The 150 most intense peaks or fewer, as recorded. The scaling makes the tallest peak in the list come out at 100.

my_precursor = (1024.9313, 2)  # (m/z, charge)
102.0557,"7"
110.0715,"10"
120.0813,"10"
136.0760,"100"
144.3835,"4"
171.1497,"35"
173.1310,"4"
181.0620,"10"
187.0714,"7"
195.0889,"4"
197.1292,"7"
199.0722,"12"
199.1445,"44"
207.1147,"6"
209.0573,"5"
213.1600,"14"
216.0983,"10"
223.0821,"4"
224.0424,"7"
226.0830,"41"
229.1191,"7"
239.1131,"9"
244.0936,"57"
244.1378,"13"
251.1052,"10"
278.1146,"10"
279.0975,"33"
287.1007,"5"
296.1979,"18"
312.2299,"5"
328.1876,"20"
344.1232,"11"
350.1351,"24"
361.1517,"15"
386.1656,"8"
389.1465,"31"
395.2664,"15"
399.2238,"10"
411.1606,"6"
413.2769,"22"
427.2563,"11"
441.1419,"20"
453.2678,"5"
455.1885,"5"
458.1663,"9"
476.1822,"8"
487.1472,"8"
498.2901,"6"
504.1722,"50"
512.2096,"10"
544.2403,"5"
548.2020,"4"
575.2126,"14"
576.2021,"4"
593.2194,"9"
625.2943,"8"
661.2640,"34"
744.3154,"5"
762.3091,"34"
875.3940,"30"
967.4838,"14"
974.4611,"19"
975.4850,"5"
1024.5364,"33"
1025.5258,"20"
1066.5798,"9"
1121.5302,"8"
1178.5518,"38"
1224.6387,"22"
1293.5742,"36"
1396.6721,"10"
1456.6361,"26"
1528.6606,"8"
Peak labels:
m/z 251.1052: y2
m/z 661.2640: y6
m/z 762.3091: y7
m/z 875.3940: y8
m/z 974.4611: y9
m/z 1121.5302: y10
m/z 1178.5518: y11
m/z 1293.5742: y12
m/z 1456.6361: y13
m/z 244.0936: b2
m/z 593.2194: b5
m/z 226.0830: b2-H2O
m/z 389.1465: b3-H2O
m/z 504.1722: b4-H2O
m/z 575.2126: b5-H2O
m/z 102.0557: a1
m/z 216.0983: a2
m/z 187.0714: internal DA
m/z 195.0889: internal HG
m/z 213.1600: internal VI
m/z 239.1131: internal TH
m/z 278.1146: internal NY
m/z 279.0975: internal YD
m/z 350.1351: internal YDA
m/z 411.1606: internal HGTD
m/z 110.0715: H immonium
m/z 120.0813: F immonium
m/z 136.0760: Y immonium
Peptide: ENYDAYDGFVITHGTDTM, 99%
PTMs: none; Calculated mass: 2047.8469 Da; Intensity explained: 57%; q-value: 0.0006; Protein: L-asparaginase 1 (ansA, P26900); Residues: 71-88; Taxon: Bacillus subtilis; Peptide ends: one end was not made by the enzyme; Order not shown by the fragments: E1-N2, Y3-A5, H13-D16, T17-M18

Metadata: This one is from Bacillus subtilis subsp. subtilis str. 168. Conditions of this sample: strain: 168. Digestion was done with trypsin. Data were collected on Q Exactive.